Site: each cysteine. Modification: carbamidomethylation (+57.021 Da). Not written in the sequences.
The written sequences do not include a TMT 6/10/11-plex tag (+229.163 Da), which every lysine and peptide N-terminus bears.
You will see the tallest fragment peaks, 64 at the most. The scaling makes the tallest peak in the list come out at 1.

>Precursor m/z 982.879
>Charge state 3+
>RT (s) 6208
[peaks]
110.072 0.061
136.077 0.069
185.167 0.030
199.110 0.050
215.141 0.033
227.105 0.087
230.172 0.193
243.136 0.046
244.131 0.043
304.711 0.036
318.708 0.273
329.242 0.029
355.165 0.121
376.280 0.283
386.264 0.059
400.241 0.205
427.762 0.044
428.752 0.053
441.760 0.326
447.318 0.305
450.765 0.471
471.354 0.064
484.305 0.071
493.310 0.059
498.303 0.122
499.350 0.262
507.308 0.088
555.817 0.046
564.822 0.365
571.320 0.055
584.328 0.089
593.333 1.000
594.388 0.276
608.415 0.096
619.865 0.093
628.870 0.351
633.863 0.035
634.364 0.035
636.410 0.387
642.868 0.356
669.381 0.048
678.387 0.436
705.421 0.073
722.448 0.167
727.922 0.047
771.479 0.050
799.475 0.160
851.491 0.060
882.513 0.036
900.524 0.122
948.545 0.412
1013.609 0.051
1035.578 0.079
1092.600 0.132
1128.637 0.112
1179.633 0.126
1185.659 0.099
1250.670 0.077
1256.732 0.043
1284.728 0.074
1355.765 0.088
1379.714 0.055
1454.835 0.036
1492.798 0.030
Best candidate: VGLHYTIDGVAVIEASGSPEQFAK
Confidence: firm, 99%
Explained intensity: 91%; Cleavages seen: 23 of 23; From protein: CO dehydrogenase/acetyl-CoA synthase delta subunit, TIM barrel (Dhaf_2796, B8FXA1); Location: 119-142; Observed mass: 2945.615 Da; Stretches of unproven order: none
Annotated peaks: 593.333 [b9 2+]; 450.765 [b6 2+]; 678.387 [b11 2+]; 948.545 [y6]; 636.410 [b4]; 564.822 [b8 2+]; 642.868 [b10 2+]; 441.760 [b6-H2O 2+]; 447.318 [y2]; 376.280 [y1]; 594.388 [y3]; 318.708 [b4 2+]; 499.350 [b3]; 400.241 [b5 2+]; 230.172 [whole tag]; 722.448 [y4]; 799.475 [b5]; 1092.600 [y8]; 1179.633 [y9]; 498.303 [b7-H2O 2+]; 900.524 [b6]; 355.165 [internal-PEQ]; 1128.637 [b8]; 1185.659 [b9]; 608.415 [a4]; 584.328 [b9-H2O 2+]; 507.308 [b7 2+]; 1355.765 [b11]; 227.105 [internal-PE]; 1035.578 [y7]; 1250.670 [y10]; 1284.728 [b10]; 705.421 [y4-NH3]; 136.077 [immonium Y]; 471.354 [a3]; 110.072 [immonium H]; 851.491 [y5]; 386.264 [b2]; 1379.714 [y11]; 1013.609 [b7]; 199.110 [internal-PE-CO]; 771.479 [a5]; 669.381 [b11-H2O 2+]; 727.922 [b12 2+]; 243.136 [internal-IE]; 555.817 [b8-H2O 2+]; 1256.732 [a10]; 882.513 [b6-H2O]; 1454.835 [b12]; 634.364 [b10-H2O 2+ isotope]; 633.863 [b10-H2O 2+]; 215.141 [internal-TI]; 1492.798 [y12]; 329.242 [b1]

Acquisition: Sample organism: Desulfitobacterium hafniense DCB-2. Sample details: strain: DCB-2; material: cells; extract: OFF-Gel peptide fraction; fraction: 02. The proteins were cleaved with trypsin. Recorded with HCD fragmentation (instrument: Orbitrap Fusion Lumos).